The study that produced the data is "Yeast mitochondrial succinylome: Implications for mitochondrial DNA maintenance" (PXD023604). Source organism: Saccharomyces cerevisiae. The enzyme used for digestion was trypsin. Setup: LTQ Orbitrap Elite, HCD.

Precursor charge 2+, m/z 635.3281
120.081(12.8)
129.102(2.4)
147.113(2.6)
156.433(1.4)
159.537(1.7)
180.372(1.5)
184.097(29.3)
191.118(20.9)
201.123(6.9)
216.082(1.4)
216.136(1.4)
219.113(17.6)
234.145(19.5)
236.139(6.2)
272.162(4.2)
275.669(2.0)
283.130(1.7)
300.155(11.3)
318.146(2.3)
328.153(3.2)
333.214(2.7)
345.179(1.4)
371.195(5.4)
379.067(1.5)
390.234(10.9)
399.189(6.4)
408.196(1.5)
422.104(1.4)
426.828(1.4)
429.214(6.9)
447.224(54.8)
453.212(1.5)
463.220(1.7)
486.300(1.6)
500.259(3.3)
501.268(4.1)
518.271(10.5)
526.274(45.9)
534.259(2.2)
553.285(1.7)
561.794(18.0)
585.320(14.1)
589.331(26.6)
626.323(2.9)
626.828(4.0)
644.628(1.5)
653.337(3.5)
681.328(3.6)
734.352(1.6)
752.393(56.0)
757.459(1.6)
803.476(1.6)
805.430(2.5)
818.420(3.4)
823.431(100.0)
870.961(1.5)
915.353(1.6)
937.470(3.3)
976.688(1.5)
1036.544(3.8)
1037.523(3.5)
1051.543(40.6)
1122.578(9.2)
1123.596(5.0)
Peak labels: y8 (823.431), y7 (752.393), b3 (447.224), y9^2+ (526.274), y9 (1051.543), y6 (589.331), a2 (191.118), y2 (234.145), y10^2+ (561.794), b2 (219.113), immonium F (120.081), int. AK(succ) (300.155), y4 (390.234), y10 (1122.578), b3-H2O (429.214), int. AK(succ)A (371.195), int. AK(succ)-CO (272.162), y5-NH3 (501.268), precursor-H2O^2+ iso1 (626.828), b5 (681.328), precursor-H2O^2+ (626.323), y3 (333.214), y1 (147.113), y1-H2O (129.102), int. AK(succ)AY (534.259), int. K(succ)AY (463.220), y10-NH3^2+ (553.285), b6-H2O (734.352), y2-H2O (216.136)
Leading candidate: FAK(succ)AYAQGVSK, 99%
Modified residues: succinylation on K3 | Formula: C58H88N14O18 | Share of listed intensity explained: 78% | Backbone bonds with an ion: 9 of 10 | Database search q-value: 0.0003 | Protein match: Citrate synthase, mitochondrial (CIT1, P00890) | Protein positions: 193-203 | Measured neutral mass: 1268.642 Da | Residues the ladder does not order: A6-Q7